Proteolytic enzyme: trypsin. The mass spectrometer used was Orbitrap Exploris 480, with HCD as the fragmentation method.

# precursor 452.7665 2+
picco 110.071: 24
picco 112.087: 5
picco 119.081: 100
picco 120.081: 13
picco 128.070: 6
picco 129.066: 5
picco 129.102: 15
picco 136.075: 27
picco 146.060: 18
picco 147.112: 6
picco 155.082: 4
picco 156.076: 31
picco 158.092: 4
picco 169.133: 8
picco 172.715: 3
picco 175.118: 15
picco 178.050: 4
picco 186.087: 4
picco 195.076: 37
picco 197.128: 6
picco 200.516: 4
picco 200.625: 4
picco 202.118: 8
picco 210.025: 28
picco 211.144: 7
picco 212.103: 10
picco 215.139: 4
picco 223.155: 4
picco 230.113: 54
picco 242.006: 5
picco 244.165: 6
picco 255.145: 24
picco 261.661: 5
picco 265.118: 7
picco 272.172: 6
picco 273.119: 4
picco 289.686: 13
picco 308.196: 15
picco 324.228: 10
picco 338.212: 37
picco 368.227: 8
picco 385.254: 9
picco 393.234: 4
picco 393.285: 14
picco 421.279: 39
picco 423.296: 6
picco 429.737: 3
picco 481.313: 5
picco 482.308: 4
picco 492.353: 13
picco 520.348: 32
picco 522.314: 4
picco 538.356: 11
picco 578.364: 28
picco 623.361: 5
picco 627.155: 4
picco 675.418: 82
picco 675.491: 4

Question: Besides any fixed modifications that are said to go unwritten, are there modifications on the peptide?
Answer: No, there is none to report.

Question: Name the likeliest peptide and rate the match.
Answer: TQPPLIVH (99%)

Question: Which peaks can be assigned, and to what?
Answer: 675.418 [y6], 230.113 [b2], 421.279 [PPLI internal], 338.212 [y6 2+], 520.348 [PPLIV internal], 156.076 [y1], 578.364 [y5], 255.145 [y2], 110.071 [H immonium], 308.196 [PPL internal], 289.686 [y5 2+], 212.103 [b2-H2O], 324.228 [PLI internal], 202.118 [a2], 368.227 [y3], 423.296 [PLIV internal], 481.313 [y4]